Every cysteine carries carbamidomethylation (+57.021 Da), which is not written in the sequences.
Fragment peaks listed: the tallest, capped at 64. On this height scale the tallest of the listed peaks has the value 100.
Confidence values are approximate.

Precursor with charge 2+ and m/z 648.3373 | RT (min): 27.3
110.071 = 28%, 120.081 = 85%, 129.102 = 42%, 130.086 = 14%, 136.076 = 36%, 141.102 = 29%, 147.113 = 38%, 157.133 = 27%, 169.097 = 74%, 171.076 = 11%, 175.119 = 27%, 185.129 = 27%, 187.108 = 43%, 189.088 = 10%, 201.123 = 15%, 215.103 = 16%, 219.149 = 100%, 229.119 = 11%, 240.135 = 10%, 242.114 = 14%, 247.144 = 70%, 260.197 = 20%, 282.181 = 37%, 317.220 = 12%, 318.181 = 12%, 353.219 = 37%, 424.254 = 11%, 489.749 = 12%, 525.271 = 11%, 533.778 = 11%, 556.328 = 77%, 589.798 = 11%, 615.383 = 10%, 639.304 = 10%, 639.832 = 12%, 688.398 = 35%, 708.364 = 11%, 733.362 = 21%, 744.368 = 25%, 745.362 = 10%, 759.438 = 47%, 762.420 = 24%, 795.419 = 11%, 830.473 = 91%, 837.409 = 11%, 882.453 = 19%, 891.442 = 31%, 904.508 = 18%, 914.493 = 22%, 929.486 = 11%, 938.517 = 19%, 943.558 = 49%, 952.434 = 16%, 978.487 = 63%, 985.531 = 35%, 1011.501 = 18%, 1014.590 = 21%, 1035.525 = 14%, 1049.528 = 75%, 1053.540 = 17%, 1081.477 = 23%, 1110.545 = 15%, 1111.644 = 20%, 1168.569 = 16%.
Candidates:
1) VFASEM[Oxidation]NAGILK 99%
Theoretical neutral mass: 1294.6591 Da; Cleavages seen: 6 of 11; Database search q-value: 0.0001; Neutral mass: 1294.660 Da; Order not shown by the fragments: V1-F2, S4-E5, N7-I10
Identified fragments:
147.113: y1
260.197: y2
615.383: y6
762.420: y7
978.487: y9
489.749: y9²⁺
1049.528: y10
525.271: y10²⁺
247.144: b2
318.181: b3
129.102: y1-H2O
130.086: y1-NH3
914.493: y9-CH4SO
985.531: y10-CH4SO
589.798: y11-H2O²⁺
219.149: a2
120.081: imm(F)

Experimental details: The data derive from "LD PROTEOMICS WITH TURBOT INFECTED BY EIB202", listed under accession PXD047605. The sample derives from Scophthalmus maximus. Experimental condition: material: liver lipid droplets; time: 48 hours post-injection; treatment: PBS injection (control). The proteins had been digested by trypsin. Instrument = Q Exactive HF; fragmentation = HCD.